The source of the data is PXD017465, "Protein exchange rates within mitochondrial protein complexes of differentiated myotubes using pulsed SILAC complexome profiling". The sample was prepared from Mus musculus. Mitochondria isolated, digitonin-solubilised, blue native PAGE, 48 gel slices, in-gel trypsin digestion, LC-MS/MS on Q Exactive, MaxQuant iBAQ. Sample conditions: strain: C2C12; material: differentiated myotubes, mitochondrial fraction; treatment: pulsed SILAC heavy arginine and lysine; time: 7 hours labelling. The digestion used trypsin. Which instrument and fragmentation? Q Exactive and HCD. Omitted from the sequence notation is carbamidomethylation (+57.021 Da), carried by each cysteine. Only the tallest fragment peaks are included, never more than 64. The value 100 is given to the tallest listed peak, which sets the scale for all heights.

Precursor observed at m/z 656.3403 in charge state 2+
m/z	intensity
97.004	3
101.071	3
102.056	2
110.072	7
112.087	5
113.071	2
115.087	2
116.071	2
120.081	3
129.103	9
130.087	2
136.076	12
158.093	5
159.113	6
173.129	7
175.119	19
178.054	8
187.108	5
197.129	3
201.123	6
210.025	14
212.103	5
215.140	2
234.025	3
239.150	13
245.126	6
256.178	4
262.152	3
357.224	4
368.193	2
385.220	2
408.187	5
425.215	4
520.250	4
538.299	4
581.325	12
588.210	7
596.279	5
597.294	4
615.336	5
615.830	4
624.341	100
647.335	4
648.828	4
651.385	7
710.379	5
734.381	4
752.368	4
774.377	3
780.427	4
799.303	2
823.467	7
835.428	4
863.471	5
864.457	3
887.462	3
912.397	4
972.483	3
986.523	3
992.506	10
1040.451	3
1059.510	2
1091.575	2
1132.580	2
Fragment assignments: 175.119 y1, 262.152 y2, 425.215 y3, 538.299 y4, 651.385 y5, 780.427 y6, 256.178 b2, 385.220 b3, 774.377 b6, 887.462 b7, 158.093 y1-NH3, 245.126 y2-NH3, 408.187 y3-NH3, 992.506 y8-CH4SO, 239.150 b2-NH3, 368.193 b3-NH3, 710.379 b6-CH4SO, 823.467 b7-CH4SO, 357.224 a3, 624.341 parent-CH4SO^2, 647.335 parent-H2O^2, 102.056 imm. E, 112.087 imm. R-NH3, 136.076 imm. Y
Assignment: VREM(+15.99)ELIYSR - 99%
Modifications: oxidation on M4
Elemental formula: C56H94N16O18S
Precursor mass error: +0.6 ppm
From protein: Major vault protein (Mvp, Q9EQK5)
Residues: 765-774
Organism: Mus musculus
Observed mass: 1310.666 Da
Order taken from the database: V1-R2